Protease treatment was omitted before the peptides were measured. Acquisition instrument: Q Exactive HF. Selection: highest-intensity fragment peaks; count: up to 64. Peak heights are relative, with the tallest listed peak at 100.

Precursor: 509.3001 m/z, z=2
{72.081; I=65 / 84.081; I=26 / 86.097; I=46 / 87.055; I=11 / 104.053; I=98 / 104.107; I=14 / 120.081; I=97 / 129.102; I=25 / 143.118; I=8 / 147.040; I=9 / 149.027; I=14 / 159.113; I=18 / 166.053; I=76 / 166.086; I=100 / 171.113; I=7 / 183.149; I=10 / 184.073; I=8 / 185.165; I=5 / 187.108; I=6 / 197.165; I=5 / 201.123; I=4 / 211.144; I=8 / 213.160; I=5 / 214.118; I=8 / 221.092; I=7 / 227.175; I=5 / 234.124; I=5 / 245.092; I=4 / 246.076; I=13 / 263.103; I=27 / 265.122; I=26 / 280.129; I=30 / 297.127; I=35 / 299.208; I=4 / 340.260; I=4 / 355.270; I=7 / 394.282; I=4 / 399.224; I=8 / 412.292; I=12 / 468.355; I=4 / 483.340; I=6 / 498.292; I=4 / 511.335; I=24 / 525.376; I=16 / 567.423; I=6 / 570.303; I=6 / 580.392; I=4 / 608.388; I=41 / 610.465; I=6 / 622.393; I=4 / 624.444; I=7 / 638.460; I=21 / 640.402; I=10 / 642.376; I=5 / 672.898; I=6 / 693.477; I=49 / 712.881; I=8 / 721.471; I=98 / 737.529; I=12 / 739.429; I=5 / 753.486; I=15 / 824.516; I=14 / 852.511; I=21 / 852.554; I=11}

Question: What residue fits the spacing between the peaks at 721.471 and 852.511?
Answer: Taking the difference yields 131.040, in agreement with methionine (M), residue mass 131.040.

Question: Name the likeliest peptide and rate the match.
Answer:
1. AARVLPIMF [0.98]

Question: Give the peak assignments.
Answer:
mz,ion
166.086,y1
104.053,M immonium
721.471,b7
120.081,F immonium
72.081,V immonium
693.477,a7
86.097,L/I immonium
608.388,b6
297.127,y2
511.335,b5
852.511,b8
824.516,a8
183.149,LP-CO internal
211.144,LP internal
483.340,a5
185.165,VL-CO internal
213.160,VL internal
580.392,a6
Probable second peptide in the scan: VAKLILVNF (2+, m/z 508.83): b2 171.113, y2 280.129, b3 299.208, b4 412.292, b5 525.376, b6 638.460, b7 737.529